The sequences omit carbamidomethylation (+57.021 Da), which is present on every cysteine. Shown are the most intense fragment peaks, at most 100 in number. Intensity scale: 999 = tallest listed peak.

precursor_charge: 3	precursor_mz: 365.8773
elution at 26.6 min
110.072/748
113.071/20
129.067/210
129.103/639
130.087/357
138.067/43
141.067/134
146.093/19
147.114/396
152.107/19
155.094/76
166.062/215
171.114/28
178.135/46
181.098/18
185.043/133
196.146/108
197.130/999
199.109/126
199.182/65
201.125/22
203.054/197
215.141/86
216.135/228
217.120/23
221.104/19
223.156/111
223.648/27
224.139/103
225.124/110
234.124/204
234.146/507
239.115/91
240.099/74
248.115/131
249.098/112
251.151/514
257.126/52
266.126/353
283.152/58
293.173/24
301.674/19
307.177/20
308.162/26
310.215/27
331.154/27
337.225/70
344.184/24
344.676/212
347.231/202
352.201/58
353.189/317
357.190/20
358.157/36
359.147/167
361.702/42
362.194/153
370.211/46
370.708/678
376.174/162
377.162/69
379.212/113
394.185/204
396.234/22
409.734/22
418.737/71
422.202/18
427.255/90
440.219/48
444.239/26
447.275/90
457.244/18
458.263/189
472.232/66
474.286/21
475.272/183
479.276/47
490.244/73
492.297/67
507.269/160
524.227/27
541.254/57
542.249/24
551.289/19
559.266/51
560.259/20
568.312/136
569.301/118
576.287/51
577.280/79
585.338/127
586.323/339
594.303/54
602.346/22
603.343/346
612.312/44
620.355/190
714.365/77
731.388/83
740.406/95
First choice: QLIHQQLSK as its M+1 isotope [good, 85%]
Chemical formula: C48H83N15O14; Calculated mass: 1093.6244 Da; Explained intensity: 58%; Backbone bonds with an ion: 7 of 8; Organism: Homo sapiens; Neutral mass: 1094.610 Da (M+1 peak)
Labelled peaks: imm H at 110.072, y6^2 at 370.708, y1-H2O at 129.103, int. IH at 251.151, y2 at 234.146, y1 at 147.114, y1-NH3 at 130.087, int. HQ at 266.126, y5 at 603.343, y5-NH3 at 586.323, y2-H2O at 216.135, int. HQQ at 394.185, y3 at 347.231, b5 at 620.355, y4-NH3 at 458.263, b4-NH3 at 475.272, int. IHQQ at 507.269, y6-NH3^2 at 362.194, y5-H2O at 585.338, int. IHQ at 379.212, int. IH-CO at 223.156, b2-NH3 at 225.124, b2-H2O at 224.139, y6 at 740.406, y7^2 at 427.255, b6-NH3 at 731.388, y7-NH3^2 at 418.737, b3-H2O at 337.225, b4 at 492.297, int. QQ at 257.126, int. QQL at 370.211, y6-H2O^2 at 361.702, y5-H2O^2 at 293.173, y2-NH3 at 217.120, b5-H2O at 602.346, int. LS at 201.125, b4-H2O at 474.286, b5-H2O^2 at 301.674, int. QQLS at 457.244

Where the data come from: The material is from Homo sapiens. Cleavage enzyme: trypsin. Spectra were acquired by HCD fragmentation.